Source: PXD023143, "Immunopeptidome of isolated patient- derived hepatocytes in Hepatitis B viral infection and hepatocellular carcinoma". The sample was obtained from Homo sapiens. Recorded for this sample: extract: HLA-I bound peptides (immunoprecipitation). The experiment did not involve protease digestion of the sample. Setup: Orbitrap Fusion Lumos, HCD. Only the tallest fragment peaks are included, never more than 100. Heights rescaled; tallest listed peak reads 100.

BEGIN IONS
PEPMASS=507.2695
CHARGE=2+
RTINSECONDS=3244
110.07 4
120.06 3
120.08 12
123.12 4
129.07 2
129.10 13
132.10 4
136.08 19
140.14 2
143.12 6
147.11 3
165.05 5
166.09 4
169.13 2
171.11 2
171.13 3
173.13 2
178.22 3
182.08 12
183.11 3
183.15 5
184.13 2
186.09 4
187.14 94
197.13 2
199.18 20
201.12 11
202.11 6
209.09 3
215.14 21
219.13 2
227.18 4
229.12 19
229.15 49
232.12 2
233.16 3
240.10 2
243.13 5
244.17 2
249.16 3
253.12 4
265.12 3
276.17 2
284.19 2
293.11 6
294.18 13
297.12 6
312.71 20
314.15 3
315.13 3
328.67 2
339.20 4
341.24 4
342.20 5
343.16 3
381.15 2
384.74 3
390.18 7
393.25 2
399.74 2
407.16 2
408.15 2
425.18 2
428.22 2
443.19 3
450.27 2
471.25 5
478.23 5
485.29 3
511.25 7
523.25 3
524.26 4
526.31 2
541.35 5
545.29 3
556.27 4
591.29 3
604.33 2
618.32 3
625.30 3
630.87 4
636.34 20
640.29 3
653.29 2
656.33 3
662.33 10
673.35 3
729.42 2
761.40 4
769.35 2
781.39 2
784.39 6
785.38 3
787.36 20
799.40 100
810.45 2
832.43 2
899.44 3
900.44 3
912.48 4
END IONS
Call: TLYEGGVFK (0.99)
Formula: C48H72N10O14; Bond coverage: 7 of 8; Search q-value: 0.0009; From protein: Ubiquitin-conjugating enzyme E2 G1 (UBE2G1, P62253); Position in protein: 48-56; Species: Homo sapiens
Fragment matches: 120.08 -> Imm-F; 129.10 -> y1-18; 136.08 -> Imm-Y; 147.11 -> y1; 187.14 -> a2; 197.13 -> b2-18; 215.14 -> b2; 265.12 -> internal YE-28; 276.17 -> y2-18; 293.11 -> internal YE; 294.18 -> y2; 343.16 -> internal EGGV; 393.25 -> y3; 407.16 -> internal YEGG; 450.27 -> y4; 618.32 -> y6-18; 636.34 -> y6; 781.39 -> y7-18; 799.40 -> y7; 912.48 -> y8